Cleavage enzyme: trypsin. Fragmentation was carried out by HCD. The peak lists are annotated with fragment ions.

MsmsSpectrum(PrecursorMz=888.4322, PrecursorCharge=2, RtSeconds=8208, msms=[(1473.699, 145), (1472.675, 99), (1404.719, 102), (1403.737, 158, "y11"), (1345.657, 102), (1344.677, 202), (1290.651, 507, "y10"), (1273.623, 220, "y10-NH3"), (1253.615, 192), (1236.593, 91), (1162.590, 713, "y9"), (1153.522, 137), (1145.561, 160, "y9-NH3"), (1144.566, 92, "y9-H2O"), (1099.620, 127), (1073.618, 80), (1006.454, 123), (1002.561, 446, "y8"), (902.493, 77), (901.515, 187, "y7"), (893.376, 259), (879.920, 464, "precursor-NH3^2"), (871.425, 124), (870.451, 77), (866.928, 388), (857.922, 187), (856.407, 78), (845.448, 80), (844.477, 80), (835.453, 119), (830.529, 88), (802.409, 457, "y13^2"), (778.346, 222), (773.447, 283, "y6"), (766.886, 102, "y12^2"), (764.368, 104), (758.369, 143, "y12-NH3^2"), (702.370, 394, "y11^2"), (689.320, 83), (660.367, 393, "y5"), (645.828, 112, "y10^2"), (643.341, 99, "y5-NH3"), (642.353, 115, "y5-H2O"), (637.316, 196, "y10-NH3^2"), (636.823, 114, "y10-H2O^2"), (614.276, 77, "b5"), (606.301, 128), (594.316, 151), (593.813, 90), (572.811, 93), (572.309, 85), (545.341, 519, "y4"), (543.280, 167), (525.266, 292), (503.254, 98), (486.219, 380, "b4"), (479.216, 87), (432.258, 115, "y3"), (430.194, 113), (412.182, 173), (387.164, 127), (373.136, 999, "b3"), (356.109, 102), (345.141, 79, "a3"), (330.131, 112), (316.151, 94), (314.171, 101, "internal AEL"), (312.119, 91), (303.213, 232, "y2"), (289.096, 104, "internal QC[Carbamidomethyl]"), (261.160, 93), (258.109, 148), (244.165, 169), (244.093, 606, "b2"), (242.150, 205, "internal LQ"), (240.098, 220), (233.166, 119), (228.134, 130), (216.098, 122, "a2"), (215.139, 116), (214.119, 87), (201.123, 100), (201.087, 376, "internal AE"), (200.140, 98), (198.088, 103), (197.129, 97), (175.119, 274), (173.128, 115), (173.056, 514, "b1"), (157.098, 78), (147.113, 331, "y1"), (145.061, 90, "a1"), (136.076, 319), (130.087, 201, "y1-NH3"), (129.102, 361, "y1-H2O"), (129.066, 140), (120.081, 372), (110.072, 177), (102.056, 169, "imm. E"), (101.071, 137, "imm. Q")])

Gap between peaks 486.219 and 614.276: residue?
Observed difference: 128.057. Matching residue: glutamine (Q). Residue mass: 128.059.

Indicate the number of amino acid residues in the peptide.
The peptide has 14 residues.

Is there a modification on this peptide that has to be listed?
Yes, it has carbamylation on the N-terminus and carbamidomethylation on C6.

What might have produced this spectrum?
[Carbamyl]-EAELQC[Carbamidomethyl]TQLDLERK (confidence 0.99)

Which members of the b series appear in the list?
b1, b2, b3, b4 and b5.

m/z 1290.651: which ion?
Ion y10 is the peak at m/z 1290.651: the last 10 residues (QCTQLDLERK), charge 1+.

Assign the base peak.
The peak at m/z 373.136 is assigned to b3, which represents the first 3 residues (EAE), charge 1+.

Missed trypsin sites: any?
Uncut after R13; total 1.